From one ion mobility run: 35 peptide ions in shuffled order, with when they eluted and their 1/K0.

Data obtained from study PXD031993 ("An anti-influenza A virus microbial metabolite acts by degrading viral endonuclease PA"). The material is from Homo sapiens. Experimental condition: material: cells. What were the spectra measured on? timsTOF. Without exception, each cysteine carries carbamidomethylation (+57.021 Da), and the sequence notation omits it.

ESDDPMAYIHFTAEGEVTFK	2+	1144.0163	71.5	1.244
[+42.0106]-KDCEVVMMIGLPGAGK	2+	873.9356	50.5	1.106
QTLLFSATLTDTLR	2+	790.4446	73.4	1.089
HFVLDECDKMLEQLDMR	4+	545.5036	60.1	0.845
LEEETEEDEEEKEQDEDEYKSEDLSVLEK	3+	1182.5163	37.4	1.122
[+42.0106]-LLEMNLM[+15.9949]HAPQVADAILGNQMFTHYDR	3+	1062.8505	66.2	1.274
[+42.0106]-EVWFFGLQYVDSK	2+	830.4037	76.1	1.062
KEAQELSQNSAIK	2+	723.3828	9.5	0.992
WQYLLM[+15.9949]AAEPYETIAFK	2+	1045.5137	80.2	1.232
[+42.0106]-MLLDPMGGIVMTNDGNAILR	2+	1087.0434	86.8	1.259
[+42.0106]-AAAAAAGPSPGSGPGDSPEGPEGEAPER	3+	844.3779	32.5	0.995
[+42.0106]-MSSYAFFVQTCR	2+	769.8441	59.8	1.032
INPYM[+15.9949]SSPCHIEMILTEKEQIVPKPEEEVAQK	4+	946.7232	55.6	1.103
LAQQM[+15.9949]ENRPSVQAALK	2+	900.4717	18.4	1.132
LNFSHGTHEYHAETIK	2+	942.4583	14.7	1.208
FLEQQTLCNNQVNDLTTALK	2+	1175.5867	60.4	1.299
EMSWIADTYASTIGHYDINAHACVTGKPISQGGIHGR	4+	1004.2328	60.6	1.179
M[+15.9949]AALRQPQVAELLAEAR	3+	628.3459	68.4	0.852
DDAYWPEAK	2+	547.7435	32.2	0.871
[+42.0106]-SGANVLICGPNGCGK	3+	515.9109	43.4	0.783
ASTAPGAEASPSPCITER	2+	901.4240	22.4	1.101
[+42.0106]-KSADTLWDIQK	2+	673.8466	44.9	0.970
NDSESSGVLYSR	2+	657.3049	18.0	0.940
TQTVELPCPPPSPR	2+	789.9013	38.1	1.021
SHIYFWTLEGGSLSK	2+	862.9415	59.9	1.094
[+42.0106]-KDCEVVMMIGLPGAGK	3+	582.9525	50.6	0.826
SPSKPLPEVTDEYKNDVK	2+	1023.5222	24.9	1.172
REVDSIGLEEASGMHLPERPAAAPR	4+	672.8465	40.6	0.952
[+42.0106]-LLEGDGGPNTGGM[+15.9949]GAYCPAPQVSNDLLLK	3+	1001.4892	53.2	1.031
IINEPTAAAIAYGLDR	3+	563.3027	59.7	0.894
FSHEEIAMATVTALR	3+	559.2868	50.3	0.885
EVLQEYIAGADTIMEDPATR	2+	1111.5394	71.8	1.243
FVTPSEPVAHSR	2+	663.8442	18.6	0.963
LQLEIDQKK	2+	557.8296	22.4	0.920
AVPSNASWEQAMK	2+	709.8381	33.1	1.012